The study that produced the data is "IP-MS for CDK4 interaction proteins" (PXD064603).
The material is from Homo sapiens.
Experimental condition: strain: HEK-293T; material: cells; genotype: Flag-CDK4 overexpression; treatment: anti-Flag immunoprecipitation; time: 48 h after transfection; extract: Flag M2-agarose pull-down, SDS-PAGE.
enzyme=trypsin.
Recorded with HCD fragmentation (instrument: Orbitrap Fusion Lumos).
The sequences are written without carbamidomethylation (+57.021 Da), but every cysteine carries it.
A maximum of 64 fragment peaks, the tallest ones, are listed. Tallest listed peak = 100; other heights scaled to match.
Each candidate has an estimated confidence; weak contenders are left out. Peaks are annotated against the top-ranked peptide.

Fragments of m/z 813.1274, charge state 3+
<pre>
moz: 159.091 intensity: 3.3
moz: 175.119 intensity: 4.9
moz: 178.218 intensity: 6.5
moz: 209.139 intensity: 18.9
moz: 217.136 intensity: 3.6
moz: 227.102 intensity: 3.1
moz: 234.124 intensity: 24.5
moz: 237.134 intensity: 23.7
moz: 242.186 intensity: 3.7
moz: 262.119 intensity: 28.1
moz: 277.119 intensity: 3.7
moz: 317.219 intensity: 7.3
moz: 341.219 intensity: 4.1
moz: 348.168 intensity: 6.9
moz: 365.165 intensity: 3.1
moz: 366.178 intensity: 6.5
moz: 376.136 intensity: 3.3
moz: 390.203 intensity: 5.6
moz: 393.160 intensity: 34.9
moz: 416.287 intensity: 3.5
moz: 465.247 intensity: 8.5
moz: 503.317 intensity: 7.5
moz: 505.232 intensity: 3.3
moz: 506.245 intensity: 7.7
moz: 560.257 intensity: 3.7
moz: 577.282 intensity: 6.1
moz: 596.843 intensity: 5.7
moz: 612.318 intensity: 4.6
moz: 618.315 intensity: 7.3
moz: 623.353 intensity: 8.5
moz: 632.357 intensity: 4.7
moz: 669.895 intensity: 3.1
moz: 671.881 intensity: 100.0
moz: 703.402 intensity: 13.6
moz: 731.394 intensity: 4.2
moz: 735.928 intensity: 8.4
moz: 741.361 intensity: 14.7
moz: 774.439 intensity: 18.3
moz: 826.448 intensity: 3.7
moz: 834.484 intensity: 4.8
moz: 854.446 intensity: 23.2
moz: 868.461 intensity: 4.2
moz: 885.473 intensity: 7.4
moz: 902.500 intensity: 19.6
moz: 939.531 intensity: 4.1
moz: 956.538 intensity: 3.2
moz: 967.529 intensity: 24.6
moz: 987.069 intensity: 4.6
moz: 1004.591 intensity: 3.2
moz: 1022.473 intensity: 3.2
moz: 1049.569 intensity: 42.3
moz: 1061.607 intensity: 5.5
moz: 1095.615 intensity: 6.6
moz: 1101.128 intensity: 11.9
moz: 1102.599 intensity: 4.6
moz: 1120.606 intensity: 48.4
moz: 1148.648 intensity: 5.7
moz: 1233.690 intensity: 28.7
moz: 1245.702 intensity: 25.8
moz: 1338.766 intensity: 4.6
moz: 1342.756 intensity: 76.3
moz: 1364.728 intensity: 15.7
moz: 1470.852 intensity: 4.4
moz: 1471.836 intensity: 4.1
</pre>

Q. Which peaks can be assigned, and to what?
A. 175.119 (y1); 209.139 (a2); 237.134 (b2); 242.186 (int(LK)); 277.119 (int(FE)); 348.168 (b3-H2O); 366.178 (b3); 390.203 (int(FEL)); 465.247 (b4); 505.232 (int(EVFE)); 596.843 (b10 2+); 612.318 (b5); 623.353 (y13 2+); 671.881 (y14 2+); 735.928 (y15 2+); 741.361 (b6); 826.448 (a7); 834.484 (y8); 854.446 (b7); 939.531 (a8); 967.529 (b8); 987.069 (y19 2+); 1004.591 (y10); 1061.607 (y11); 1095.615 (b9); 1101.128 (y21 2+); 1148.648 (y12); 1245.702 (y13); 1342.756 (y14); 1470.852 (y15)

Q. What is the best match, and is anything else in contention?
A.
- HVEVFELLKPPSGGLGFSVVGLR, probability 0.99

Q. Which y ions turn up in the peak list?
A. y1, y8, y10, y11, y12, y13, y14, y15, y19 and y21.

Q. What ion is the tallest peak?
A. At m/z 671.881 the ion is y14 2+, which denotes the last 14 residues (PPSGGLGFSVVGLR), charge 2+.

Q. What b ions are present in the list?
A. b2, b3, b4, b5, b6, b7, b8, b9 and b10.

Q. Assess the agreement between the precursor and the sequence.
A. The theoretical value, m/z 813.1249, yields a relative error of +3.1 ppm.